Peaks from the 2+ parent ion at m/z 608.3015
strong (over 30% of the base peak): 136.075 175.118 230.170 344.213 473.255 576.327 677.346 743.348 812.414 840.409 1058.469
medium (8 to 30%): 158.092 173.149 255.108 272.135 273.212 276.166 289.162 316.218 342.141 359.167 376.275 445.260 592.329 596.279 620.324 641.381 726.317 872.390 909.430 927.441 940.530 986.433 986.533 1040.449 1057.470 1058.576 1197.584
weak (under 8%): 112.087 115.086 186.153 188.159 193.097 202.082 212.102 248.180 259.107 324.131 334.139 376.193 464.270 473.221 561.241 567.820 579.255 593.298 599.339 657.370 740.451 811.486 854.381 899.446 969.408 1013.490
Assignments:
677.346 b4
230.170 cleaved tag
175.118 y1
473.255 b2
743.348 y6
840.409 b5
812.414 a5
136.075 imm(Y)
344.213 b1
620.324 b3
445.260 a2
872.390 y7
927.441 b6
272.135 y2-NH3
158.092 y1-NH3
596.279 y5
592.329 a3
359.167 y3-NH3
909.430 b6-H2O
289.162 y2
316.218 a1
726.317 y6-NH3
112.087 imm(R-NH3)
854.381 y7-H2O
376.193 y3
579.255 y5-NH3
899.446 a6
202.082 int(SN)
334.139 int(EFG)
Interpretation: (tmt)-NEFGYSNR (secure, 99%)
Calculated mass: 1214.5883 Da | Matched intensity: 63% | Backbone bonds with an ion: 7 of 7 | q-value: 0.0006 | Precursor neutral mass: 1214.588 Da | Order not fixed by the main ion series: none

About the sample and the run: Sample species: Canis lupus familiaris. Experimental condition: strain: MDCK-II. The digestion used trypsin. The measurements were made on Orbitrap Fusion Lumos.